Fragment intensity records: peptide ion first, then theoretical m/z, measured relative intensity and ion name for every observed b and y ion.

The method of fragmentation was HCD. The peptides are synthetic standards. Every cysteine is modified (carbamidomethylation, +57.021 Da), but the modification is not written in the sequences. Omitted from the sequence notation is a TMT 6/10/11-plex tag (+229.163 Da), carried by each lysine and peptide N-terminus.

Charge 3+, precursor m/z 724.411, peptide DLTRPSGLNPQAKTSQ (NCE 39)
[147.076, 35][y1] [234.108, 16][y2] [335.156, 4][y3] [345.197, 100][b1] [358.219, 23][b4 2+] [406.745, 2][b5 2+] [446.258, 2][y6 2+] [450.261, 4][b6 2+]
[458.281, 39][b2] [478.772, 15][b7 2+] [494.785, 18][y7 2+] [535.314, 15][b8 2+] [559.329, 28][b3] [592.335, 50][b9 2+] [640.862, 16][b10 2+] [692.414, 27][y4]
[704.891, 35][b11 2+] [715.430, 13][b4] [740.409, 17][b12 2+] [763.451, 39][y5] [812.483, 3][b5] [857.476, 4][y14 2+] [891.510, 14][y6] [899.515, 3][b6]
[914.018, 14][y15 2+] [956.536, 7][b7] [988.562, 32][y7] [1069.620, 6][b8] [1102.605, 4][y8] [1183.663, 21][b9] [1408.775, 5][b11] [1456.796, 5][y12]
[1479.812, 6][b12]

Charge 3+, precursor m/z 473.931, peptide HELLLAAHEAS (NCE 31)
[106.050, 8][y1] [177.087, 3][y2] [184.118, 5][b1 2+] [248.639, 51][b2 2+] [293.135, 1][y6 2+] [305.182, 100][b3 2+] [306.130, 1][y3] [349.677, 6][y7 2+]
[361.724, 39][b4 2+] [367.229, 37][b1] [418.266, 14][b5 2+] [443.188, 22][y4] [453.784, 16][b6 2+] [489.303, 5][b7 2+] [496.272, 89][b2] [514.226, 14][y5]
[557.832, 3][b8 2+] [585.263, 29][y6] [609.356, 74][b3] [622.353, 4][b9 2+] [657.872, 2][b10 2+] [698.347, 25][y7] [722.440, 28][b4] [811.431, 7][y8]
[835.524, 2][b5] [906.561, 2][b6] [977.598, 4][b7]

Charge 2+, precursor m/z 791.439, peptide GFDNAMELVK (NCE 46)
[287.192, 41][b1] [376.276, 45][y1] [434.260, 19][b2] [475.344, 18][y2] [549.287, 100][b3] [588.428, 10][y3] [663.330, 72][b4] [717.471, 4][y4]
[734.367, 51][b5] [848.511, 2][y5] [865.408, 26][b6] [919.548, 1][y6] [994.450, 24][b7] [1107.534, 3][b8]

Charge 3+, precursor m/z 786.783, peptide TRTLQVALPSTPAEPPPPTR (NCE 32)
[175.119, 3][y1] [284.166, 5][y5 2+] [332.692, 21][y6 2+] [373.219, 3][y3] [415.258, 4][b5 2+] [464.793, 12][b6 2+] [470.272, 7][y4] [481.259, 18][y9 2+]
[500.311, 73][b7 2+] [531.783, 5][y10 2+] [556.853, 100][b8 2+] [567.325, 12][y5] [605.379, 8][b9 2+] [623.825, 13][y12 2+] [648.896, 18][b10 2+] [664.378, 90][y6]
[680.367, 4][y13 2+] [699.419, 27][b11 2+] [765.420, 9][y15 2+] [783.464, 9][b13 2+] [793.420, 8][y7] [829.509, 2][b5] [847.986, 25][b14 2+] [864.457, 8][y8]
[896.512, 2][b15 2+] [928.578, 2][b6] [961.510, 46][y9] [999.615, 13][b7] [1062.558, 5][y10] [1112.699, 31][b8] [1149.590, 7][y11] [1246.643, 30][y12]
[1296.784, 2][b10] [1359.727, 2][y13] [1397.831, 6][b11] [1694.964, 1][b14]

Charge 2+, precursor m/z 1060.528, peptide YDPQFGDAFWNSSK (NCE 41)
[376.276, 13][y1] [393.234, 20][b1] [463.308, 12][y2] [508.260, 100][b2] [550.340, 14][y3] [605.313, 3][b3] [664.383, 15][y4] [733.372, 10][b4]
[850.462, 12][y5] [880.440, 3][b5] [937.462, 2][b6] [997.530, 5][y6] [1052.489, 14][b7] [1068.568, 8][y7] [1123.526, 4][b8] [1183.594, 1][y8]
[1240.616, 4][y9] [1270.594, 2][b9] [1387.684, 3][y10] [1612.796, 3][y12]

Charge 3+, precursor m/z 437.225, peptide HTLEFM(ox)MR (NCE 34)
[175.119, 21][y1] [184.118, 26][b1 2+] [234.642, 42][b2 2+] [291.184, 9][b3 2+] [300.635, 4][y4 2+] [306.159, 23][y2] [355.705, 18][b4 2+] [367.229, 100][b1]
[429.240, 4][b5 2+] [453.195, 19][y3] [468.277, 94][b2] [581.361, 15][b3] [600.263, 36][y4] [710.403, 14][b4] [729.306, 39][y5] [842.390, 5][y6]
[857.472, 1][b5]

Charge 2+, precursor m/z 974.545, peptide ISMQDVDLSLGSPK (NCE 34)
[343.254, 38][b1] [376.276, 13][y1] [430.286, 19][b2] [473.328, 100][y2] [560.361, 14][y3] [561.327, 13][b3] [617.382, 34][y4] [689.385, 11][b4]
[730.466, 14][y5] [803.421, 2][y13 2+] [804.412, 42][b5] [817.498, 18][y6] [903.481, 11][b6] [930.582, 22][y7] [1018.508, 32][b7] [1045.609, 10][y8]
[1131.592, 10][b8] [1144.677, 10][y9] [1218.624, 7][b9] [1259.704, 4][y10] [1331.708, 4][b10] [1387.763, 2][y11] [1388.729, 5][b11] [1475.761, 5][b12]
[1518.803, 1][y12] [1605.836, 3][y13]

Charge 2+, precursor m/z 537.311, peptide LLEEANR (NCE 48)
[175.119, 100][y1] [289.162, 9][y2] [343.254, 77][b1] [360.199, 47][y3] [456.338, 55][b2] [489.242, 30][y4] [585.381, 68][b3] [618.284, 9][y5]
[714.424, 45][b4] [731.368, 16][y6] [785.461, 6][b5]

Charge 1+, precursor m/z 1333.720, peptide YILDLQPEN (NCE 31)
[359.156, 7][y3] [393.234, 18][b1] [506.318, 23][b2] [619.402, 17][b3] [734.429, 100][b4] [847.513, 47][b5] [975.571, 84][b6] [1201.667, 5][b8]

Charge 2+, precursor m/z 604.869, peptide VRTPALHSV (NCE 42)
[118.086, 5][y1] [205.118, 11][y2] [329.239, 9][b1] [342.177, 39][y3] [377.742, 43][b5 2+] [434.284, 43][b6 2+] [485.340, 16][b2] [502.814, 64][b7 2+]
[546.330, 21][b8 2+] [586.387, 8][b3] [623.351, 6][y6] [683.440, 5][b4] [754.477, 54][b5] [867.561, 100][b6] [880.500, 4][y8] [1004.620, 4][b7]

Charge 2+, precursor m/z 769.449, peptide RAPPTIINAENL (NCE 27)
[132.102, 1][y1] [246.145, 15][y2] [375.187, 3][y3] [386.271, 7][b1] [433.276, 5][b6 2+] [446.225, 3][y4] [457.308, 15][b2] [489.819, 11][b7 2+]
[546.840, 20][b8 2+] [560.267, 6][y5] [582.359, 34][b9 2+] [646.880, 100][b10 2+] [673.352, 5][y6] [703.901, 96][b11 2+] [752.462, 6][b5] [865.546, 10][b6]
[978.630, 13][b7] [1081.589, 9][y10] [1092.673, 6][b8] [1152.626, 2][y11] [1163.710, 7][b9] [1292.752, 11][b10]

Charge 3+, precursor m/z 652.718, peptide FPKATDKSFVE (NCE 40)
[148.060, 7][y1] [247.129, 6][y2] [377.239, 100][b1] [416.278, 10][b3 2+] [451.797, 7][b4 2+] [474.291, 3][b2] [502.321, 5][b5 2+] [559.834, 54][b6 2+]
[741.932, 3][y9 2+] [781.979, 4][b8 2+] [790.458, 52][y10 2+] [831.549, 1][b3] [838.487, 23][y5] [855.513, 2][b9 2+] [953.514, 4][y6] [1054.562, 5][y7]
[1118.661, 3][b6] [1125.599, 6][y8]

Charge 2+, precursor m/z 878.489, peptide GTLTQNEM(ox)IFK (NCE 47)
[287.192, 49][b1] [376.276, 53][y1] [388.239, 100][b2] [501.323, 68][b3] [523.344, 43][y2] [602.371, 43][b4] [636.428, 10][y3] [730.430, 30][b5]
[844.473, 25][b6] [973.515, 20][b7]